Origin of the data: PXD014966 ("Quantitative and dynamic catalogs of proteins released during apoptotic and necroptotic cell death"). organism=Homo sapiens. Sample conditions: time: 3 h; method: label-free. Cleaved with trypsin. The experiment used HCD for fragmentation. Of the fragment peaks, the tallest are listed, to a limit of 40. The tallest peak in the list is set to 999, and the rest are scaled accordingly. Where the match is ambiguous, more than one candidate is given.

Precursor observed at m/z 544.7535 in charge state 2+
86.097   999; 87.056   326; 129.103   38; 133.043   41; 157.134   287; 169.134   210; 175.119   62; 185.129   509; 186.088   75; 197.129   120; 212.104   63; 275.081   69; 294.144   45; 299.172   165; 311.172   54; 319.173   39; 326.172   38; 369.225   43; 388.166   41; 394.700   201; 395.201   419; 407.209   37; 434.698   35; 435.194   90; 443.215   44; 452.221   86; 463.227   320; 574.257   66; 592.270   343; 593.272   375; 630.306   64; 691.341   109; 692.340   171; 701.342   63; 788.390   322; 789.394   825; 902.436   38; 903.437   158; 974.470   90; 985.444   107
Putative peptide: C(+57.02)NLAC(+57.02)TPPR
Confidence in the match: near certain, 98%
Mods: carbamidomethylation on C1 and carbamidomethylation on C5 | Formula: C43H73N15O14S2 | Explained intensity: 24% | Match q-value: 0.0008 | Protein's organism: Homo sapiens | Measured neutral mass: 1087.492 Da | Order taken from the database: C1-N2, C5-T6
Peak labels:
175.119,y1 +R
369.225,y3 +PP
630.306,y5 +C(+57.02)T
701.342,y6 +A
275.081,b2 +C(+57.02)N
388.166,b3 +L
133.043,a1
86.097,imm. L/I
87.056,imm. N
Another precursor seems to contribute: IANPVEGSSGR (2+, m/z 543.78): b2 185.129, b3 299.172, y3 319.173, y5 463.227, y6 592.270, y7 691.341, y8 788.390, y9 902.436